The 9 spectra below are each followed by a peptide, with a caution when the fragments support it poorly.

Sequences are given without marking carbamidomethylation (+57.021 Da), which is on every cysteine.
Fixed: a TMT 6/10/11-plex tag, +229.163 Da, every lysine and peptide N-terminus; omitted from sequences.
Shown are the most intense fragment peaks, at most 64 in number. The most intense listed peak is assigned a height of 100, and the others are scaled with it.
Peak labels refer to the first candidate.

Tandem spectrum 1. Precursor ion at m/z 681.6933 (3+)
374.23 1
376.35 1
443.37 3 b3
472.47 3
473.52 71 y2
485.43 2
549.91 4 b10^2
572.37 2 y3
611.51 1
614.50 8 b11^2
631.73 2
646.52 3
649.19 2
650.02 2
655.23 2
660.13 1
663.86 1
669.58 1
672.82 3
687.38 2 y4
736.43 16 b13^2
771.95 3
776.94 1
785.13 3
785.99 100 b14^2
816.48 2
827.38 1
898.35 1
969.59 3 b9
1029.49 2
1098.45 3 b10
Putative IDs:
1. AAAPASEAAEEEDVPK: 99%
Monoisotopic mass: 2042.0574 Da; Explained intensity: 85%; Backbone bonds with an ion: 7 of 15; Protein's organism: Mus musculus; Peptide ends: one end was not made by the enzyme

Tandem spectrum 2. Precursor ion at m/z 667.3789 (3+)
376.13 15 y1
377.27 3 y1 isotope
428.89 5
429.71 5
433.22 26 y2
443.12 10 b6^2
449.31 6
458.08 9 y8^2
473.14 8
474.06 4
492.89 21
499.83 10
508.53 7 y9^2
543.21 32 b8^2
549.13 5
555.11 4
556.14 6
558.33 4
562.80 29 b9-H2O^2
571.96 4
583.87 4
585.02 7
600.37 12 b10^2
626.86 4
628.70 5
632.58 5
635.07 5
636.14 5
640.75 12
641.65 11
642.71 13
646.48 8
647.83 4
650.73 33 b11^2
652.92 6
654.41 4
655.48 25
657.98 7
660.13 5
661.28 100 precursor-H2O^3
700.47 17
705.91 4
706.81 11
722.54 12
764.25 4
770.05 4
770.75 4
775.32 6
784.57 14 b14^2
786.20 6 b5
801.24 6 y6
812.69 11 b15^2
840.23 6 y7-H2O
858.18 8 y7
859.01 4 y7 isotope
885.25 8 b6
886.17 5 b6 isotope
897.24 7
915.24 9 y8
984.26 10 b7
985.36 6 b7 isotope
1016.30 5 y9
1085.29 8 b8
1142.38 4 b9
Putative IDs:
1. LGEWAVVTGGTD(-h2o)GIGK: 75%
2. LGEWAVVTGGT(-h2o)DGIGK: 5%
The doubt is over which residue is modified.

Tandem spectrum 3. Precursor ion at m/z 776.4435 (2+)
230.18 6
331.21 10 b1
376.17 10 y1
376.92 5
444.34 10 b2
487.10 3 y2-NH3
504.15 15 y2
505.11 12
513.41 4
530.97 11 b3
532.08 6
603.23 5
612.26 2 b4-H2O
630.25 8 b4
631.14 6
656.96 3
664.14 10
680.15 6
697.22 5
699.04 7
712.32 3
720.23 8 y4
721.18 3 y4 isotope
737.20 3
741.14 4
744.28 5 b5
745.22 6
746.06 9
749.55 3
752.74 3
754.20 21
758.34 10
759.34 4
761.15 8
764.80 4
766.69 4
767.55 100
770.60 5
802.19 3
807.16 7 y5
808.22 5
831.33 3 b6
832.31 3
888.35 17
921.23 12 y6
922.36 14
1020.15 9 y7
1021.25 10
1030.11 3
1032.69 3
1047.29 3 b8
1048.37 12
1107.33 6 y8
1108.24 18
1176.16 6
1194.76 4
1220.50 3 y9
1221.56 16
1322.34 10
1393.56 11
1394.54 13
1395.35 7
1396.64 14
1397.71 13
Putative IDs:
1. TLSVNSSEQK with an M+1 precursor: 98%
Monoisotopic mass: 1549.8717 Da; Explained intensity: 22%; Backbone bonds with an ion: 8 of 9; Protein's organism: Mus musculus

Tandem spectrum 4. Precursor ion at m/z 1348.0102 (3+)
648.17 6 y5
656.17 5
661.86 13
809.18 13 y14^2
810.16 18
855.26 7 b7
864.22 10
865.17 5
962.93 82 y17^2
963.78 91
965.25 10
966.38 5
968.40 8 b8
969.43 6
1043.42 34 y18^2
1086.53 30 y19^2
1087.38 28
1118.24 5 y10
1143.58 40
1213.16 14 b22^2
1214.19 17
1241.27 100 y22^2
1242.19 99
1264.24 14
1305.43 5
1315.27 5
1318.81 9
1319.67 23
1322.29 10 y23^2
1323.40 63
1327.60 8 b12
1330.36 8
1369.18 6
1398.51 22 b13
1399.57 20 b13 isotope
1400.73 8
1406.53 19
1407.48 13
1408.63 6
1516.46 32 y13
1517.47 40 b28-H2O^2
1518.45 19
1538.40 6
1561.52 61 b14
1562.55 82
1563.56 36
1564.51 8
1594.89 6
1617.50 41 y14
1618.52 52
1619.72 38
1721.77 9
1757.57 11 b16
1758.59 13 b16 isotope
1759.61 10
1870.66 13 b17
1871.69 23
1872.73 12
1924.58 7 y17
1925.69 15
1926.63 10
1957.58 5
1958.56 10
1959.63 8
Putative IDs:
1. SN(deam)GLGPVLSGNTAYPVISCPPITPDWGAQDVWSSLR: 80%
2. SNGLGPVLSGN(deam)TAYPVISCPPITPDWGAQDVWSSLR: 10%
The doubt is over which residue is modified.
Protein's organism: Mus musculus

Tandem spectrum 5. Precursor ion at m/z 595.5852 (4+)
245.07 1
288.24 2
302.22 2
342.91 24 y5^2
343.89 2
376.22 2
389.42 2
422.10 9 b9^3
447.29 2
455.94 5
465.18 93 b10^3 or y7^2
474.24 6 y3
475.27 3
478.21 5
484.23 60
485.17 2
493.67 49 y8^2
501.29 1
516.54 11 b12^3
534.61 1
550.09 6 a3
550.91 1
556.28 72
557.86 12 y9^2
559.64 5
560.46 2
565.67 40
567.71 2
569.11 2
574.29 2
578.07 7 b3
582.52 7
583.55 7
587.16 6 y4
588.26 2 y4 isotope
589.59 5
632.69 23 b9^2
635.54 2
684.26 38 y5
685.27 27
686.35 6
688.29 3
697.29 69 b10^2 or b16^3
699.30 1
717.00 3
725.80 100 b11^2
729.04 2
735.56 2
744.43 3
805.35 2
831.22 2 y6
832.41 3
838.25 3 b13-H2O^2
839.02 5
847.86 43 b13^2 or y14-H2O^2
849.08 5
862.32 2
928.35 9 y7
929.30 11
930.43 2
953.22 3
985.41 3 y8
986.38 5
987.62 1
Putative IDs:
1. HNPSRPVFVEGPFPLWLR with an M+2 precursor: 90%
2. HN(deam)PSRPVFVEGPFPLWLR with an M+1 precursor: 5%
Deamidation and a 13C precursor both add about 1 Da.
Monoisotopic mass: 2376.3058 Da; Explained intensity: 62%; Backbone bonds with an ion: 8 of 17; Protein's organism: Mus musculus

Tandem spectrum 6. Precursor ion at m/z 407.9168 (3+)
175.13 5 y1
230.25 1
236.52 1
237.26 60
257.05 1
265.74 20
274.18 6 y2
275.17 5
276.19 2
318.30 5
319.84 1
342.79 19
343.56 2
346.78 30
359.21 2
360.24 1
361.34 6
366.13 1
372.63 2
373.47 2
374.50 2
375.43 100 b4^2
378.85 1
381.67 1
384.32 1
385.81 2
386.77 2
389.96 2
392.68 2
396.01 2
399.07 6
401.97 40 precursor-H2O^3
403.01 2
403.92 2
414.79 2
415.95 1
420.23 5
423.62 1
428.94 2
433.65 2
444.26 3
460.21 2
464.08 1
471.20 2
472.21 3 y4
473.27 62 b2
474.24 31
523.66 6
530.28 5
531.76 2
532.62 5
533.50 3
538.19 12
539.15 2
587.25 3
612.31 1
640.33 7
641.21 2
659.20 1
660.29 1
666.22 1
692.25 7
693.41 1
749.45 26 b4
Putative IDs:
1. RSYLTPVR with an M+1 precursor: 45%
2. PGPGPGGPK: 30%
More than one sequence is compatible with the scan.

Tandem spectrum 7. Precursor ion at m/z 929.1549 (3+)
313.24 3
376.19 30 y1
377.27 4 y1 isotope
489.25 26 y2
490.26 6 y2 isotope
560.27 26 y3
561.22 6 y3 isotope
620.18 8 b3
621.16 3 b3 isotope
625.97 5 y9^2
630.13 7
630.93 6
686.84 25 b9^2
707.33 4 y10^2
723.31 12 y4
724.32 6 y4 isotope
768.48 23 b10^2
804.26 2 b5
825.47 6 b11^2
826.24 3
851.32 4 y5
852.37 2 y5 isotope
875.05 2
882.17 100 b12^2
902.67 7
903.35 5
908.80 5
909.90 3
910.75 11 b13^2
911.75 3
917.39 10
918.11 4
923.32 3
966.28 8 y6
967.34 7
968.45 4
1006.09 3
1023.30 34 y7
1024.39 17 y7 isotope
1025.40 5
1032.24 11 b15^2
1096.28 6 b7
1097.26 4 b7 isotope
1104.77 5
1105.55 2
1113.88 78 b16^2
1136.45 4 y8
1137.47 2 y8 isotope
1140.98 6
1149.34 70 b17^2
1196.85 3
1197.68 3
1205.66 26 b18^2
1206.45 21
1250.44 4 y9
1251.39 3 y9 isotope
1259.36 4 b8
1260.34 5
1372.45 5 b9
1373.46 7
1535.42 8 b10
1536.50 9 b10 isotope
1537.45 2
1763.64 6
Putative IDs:
1. YNLPSYEYLYNLGDQYALK: 99%
Monoisotopic mass: 2784.4416 Da; Explained intensity: 81%; Backbone bonds with an ion: 14 of 18; Protein's organism: Mus musculus; Peptide ends: one end was not made by the enzyme

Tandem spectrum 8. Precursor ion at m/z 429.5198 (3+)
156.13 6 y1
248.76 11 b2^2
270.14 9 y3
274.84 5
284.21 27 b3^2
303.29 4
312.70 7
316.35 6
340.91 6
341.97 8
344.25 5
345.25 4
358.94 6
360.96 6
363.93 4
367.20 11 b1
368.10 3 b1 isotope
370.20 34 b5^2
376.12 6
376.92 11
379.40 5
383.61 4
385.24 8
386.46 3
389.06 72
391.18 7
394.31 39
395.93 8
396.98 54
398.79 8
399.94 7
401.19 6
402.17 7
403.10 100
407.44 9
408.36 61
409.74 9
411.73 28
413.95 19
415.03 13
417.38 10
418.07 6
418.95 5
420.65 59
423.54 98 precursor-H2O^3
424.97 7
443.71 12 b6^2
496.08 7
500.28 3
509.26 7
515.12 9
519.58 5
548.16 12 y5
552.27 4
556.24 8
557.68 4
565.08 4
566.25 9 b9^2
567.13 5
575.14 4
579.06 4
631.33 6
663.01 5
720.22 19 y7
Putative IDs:
1. HEAGDM(ox)MGGH: 90%
2. HEAGDMM(ox)GGH: 5%
The doubt is over which residue is modified.
Monoisotopic mass: 1285.5382 Da; Explained intensity: 26%; Backbone bonds with an ion: 7 of 9; Protein's organism: Mus musculus; Peptide ends: one end was not made by the enzyme

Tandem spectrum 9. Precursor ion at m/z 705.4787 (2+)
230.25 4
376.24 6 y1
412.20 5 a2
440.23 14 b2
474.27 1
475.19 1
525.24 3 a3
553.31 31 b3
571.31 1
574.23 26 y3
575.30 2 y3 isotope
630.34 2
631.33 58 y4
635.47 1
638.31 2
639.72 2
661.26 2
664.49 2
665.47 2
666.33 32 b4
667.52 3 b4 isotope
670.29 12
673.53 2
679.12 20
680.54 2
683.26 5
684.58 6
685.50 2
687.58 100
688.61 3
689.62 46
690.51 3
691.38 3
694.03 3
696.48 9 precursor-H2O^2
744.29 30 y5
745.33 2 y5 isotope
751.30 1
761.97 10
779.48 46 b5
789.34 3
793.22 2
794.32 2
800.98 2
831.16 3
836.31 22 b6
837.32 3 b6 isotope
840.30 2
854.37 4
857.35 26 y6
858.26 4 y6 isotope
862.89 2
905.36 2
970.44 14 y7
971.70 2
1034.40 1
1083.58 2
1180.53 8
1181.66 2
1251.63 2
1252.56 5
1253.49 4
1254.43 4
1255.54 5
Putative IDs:
1. PIIILGPTK: 99%
Monoisotopic mass: 1408.9423 Da; Explained intensity: 53%; Backbone bonds with an ion: 6 of 8; Protein's organism: Mus musculus

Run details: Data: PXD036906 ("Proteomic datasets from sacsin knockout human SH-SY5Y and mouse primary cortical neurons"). Organism: Mus musculus. Lysates acetone precipitated, reduced, alkylated, trypsin digested, TMT labelled and mixed, high pH reversed-phase fractionated into 24 concatenated fractions; nanoLC C18 on Orbitrap Fusion Lumos in SPS-MS3 mode. The proteins had been digested by trypsin. Fragmentation type: CID. Fragment tolerance: 0.5 m/z.